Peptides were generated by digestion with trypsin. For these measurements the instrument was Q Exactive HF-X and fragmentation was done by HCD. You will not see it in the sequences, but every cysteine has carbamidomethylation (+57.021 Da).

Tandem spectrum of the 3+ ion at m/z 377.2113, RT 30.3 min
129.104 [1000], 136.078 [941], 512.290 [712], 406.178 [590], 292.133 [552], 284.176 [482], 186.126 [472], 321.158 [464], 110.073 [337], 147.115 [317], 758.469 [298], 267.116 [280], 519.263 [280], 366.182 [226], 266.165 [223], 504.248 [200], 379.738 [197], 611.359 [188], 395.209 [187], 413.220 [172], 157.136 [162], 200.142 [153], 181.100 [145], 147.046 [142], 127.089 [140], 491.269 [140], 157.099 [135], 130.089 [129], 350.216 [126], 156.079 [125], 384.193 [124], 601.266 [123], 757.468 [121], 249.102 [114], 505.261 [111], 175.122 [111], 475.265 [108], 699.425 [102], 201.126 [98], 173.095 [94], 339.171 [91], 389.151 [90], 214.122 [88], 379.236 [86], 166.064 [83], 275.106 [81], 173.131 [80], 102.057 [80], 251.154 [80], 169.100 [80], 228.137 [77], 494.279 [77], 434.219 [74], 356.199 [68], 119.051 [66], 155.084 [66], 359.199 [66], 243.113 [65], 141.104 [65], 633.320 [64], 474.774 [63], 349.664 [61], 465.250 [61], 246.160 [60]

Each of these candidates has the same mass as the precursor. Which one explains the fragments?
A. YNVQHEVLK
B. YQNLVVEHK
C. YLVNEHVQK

B, that is, YQNLVVEHK.

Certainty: 99%
What each peak is:
m/z 129.104: y_1-H2O
m/z 136.078: immonium Y
m/z 512.290: y_4
m/z 406.178: b_3
m/z 292.133: b_2
m/z 284.176: y_2
m/z 110.073: immonium H
m/z 147.115: y_1
m/z 519.263: b_4
m/z 366.182: internal-VEH
m/z 266.165: y_2-H2O
m/z 611.359: y_5
m/z 395.209: y_3-H2O
m/z 413.220: y_3
m/z 200.142: internal-NL-CO
m/z 491.269: a_4
m/z 130.089: y_1-NH3
m/z 475.265: y_8-NH3 2+
m/z 389.151: b_3-NH3
m/z 275.106: b_2-NH3
m/z 102.057: immonium E
m/z 228.137: internal-NL
m/z 494.279: y_4-H2O
m/z 356.199: internal-QNL
m/z 243.113: internal-QN
m/z 474.774: y_8-H2O 2+
m/z 465.250: internal-VVEH